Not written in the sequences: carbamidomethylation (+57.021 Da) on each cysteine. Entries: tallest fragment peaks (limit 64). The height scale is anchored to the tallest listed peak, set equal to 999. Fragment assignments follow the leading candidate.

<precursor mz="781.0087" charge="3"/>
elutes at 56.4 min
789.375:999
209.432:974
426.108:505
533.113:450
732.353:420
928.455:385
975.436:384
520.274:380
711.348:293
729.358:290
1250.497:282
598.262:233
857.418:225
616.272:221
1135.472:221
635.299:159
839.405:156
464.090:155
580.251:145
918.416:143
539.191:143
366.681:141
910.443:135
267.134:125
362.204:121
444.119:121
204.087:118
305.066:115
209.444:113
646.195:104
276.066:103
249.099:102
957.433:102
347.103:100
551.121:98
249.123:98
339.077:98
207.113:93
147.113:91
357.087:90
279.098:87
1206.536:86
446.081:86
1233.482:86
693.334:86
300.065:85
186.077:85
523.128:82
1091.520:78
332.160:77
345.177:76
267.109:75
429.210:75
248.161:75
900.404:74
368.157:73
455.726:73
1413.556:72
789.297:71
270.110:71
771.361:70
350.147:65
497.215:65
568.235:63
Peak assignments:
ion	m/z
y8+	789.38
y7+	732.35
b8+	928.46
y10+	975.44
y5+	520.27
b6-H2O+	711.35
b6+	729.36
y12+	1250.50
b5-H2O+	598.26
b7+	857.42
b5+	616.27
y11+	1135.47
y6+	635.30
b7-H2O+	839.41
y9+	918.42
y7++	366.68
b8-H2O+	910.44
y3+	362.20
DC internal	276.07
b2-H2O+	249.10
y10-H2O+	957.43
CGE internal	347.10
TF internal	249.12
y1+	147.11
YD internal	279.10
b10+	1206.54
b9+	1091.52
y3-NH3+	345.18
b2+	267.11
b7++	429.21
y2+	248.16
y9-H2O+	900.40
b3+	368.16
b8-H2O++	455.73
y13+	1413.56
GPD internal	270.11
y8-H2O+	771.36
b3-H2O+	350.15
b4-H2O+	497.22
y11++	568.24
Sequences that fit:
#1 EHTFTIQAYDCGEGPDGTNTK (confidence 0.99)
Monoisotopic mass: 2339.9965 Da
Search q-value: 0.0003
Source protein: Calsyntenin-3 (Clstn3, Q99JH7)
Location: 104-124
Protein's organism: Mus musculus

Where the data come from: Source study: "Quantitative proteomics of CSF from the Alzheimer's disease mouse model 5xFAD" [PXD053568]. The analysed material came from Mus musculus. Recorded for this sample: material: cerebrospinal fluid. The protease used was trypsin. Instrument: Q Exactive HF (fragmentation by HCD).